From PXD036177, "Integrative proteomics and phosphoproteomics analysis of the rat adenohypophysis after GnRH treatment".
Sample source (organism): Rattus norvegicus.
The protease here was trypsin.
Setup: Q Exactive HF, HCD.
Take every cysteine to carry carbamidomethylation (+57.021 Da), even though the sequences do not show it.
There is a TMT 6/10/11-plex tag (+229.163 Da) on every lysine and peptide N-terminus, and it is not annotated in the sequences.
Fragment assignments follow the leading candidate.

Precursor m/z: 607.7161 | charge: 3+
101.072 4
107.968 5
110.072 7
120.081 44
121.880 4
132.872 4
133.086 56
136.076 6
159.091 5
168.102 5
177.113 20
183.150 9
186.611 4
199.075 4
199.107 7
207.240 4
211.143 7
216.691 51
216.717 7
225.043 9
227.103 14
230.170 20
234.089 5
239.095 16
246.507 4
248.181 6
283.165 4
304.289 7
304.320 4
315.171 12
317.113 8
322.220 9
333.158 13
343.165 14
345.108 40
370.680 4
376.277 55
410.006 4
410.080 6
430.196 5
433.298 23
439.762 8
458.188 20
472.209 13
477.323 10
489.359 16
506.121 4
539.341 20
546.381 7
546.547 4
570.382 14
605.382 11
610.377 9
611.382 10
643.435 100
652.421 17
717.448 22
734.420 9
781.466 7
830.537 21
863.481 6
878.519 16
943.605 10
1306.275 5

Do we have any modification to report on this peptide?
No, nothing to report.

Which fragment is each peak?
376.277 → y1 +K
489.359 → y2 +L
652.421 → y3 +Y
781.466 → y4 +E
878.519 → y5 +P
439.762 → y5++
570.382 → b3 +QLV
717.448 → b4 +F
830.537 → b5 +L
943.605 → b6 +L
101.072 → imm(Q)
120.081 → imm(F)
136.076 → imm(Y)
230.170 → intact tag

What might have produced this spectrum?
#1 QLVFLLPEYLK (confidence 99%)

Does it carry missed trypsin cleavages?
No.

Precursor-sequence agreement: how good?
The theoretical value, m/z 607.7145, yields a relative error of +2.6 ppm.